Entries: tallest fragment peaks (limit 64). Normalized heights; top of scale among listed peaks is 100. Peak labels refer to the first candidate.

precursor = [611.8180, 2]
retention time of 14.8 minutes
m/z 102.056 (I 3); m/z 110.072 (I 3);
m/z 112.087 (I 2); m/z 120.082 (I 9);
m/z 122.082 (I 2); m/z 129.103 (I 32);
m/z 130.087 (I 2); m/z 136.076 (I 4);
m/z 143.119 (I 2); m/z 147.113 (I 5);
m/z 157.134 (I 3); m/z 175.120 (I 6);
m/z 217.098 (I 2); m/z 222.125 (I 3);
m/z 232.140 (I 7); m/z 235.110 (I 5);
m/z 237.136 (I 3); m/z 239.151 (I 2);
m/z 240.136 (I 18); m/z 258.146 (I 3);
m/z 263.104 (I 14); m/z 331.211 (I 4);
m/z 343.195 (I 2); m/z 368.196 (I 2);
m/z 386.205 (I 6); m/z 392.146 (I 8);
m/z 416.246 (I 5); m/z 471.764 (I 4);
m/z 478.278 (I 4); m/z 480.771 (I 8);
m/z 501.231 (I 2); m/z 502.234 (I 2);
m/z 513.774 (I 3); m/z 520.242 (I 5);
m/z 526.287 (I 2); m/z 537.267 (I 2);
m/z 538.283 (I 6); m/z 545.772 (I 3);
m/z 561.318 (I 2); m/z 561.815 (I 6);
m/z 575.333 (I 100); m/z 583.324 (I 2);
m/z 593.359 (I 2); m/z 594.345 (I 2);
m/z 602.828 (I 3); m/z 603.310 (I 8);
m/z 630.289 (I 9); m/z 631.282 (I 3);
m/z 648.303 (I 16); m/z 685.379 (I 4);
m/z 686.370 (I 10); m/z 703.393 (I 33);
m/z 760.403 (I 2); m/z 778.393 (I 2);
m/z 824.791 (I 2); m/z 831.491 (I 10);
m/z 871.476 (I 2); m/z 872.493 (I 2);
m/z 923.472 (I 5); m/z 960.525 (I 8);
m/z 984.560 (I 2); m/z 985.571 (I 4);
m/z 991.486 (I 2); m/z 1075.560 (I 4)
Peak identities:
Imm-E 102.056
Imm-R-NH3 112.087
Imm-F 120.082
y(1) 175.120
y(2) 232.140
a(2) 235.110
internal EK-H2O 240.136
internal EK 258.146
b(2) 263.104
y(3) 331.211
internal EKQ-H2O 368.196
internal EKQ 386.205
b(3) 392.146
y(7) 2+ 416.246
y(8)-H2O 2+ 471.764
y(4) 478.278
y(8) 2+ 480.771
internal DEKQ 501.231
b(4)-H2O 502.234
b(4) 520.242
y(9) 2+ 538.283
y(5) 575.333
precursor-NH3 2+ 603.310
b(5)-H2O 630.289
b(5)-NH3 631.282
b(5) 648.303
y(6)-NH3 686.370
y(6) 703.393
y(7) 831.491
y(8) 960.525
b(8) 991.486
y(9) 1075.560
Best candidate: FDEKQPFVGR (confident)
Modifications: none
Chemical formula: C56H83N15O16
Theoretical neutral mass: 1221.6142 Da
Mass error: +5.9 ppm
Backbone bonds with an ion: 9 of 9
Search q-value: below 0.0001
From protein: Citramalate synthase (DEACI_0065, A0A8S0VVG6)
Species: Acididesulfobacillus acetoxydans
Measured neutral mass: 1221.621 Da
Residues whose order the peaks leave open: none

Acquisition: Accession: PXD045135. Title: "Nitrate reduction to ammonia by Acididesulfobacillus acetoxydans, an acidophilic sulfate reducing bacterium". The material is from Acididesulfobacillus acetoxydans. Sample details: strain: DSM 29876; material: cells; medium: anoxic basal medium with glycerol and yeast extract; time: mid-exponential phase; treatment: nitrate as electron acceptor (20 mM nitrate). Protease used: trypsin. Spectra were recorded on Orbitrap Exploris 480 using HCD fragmentation.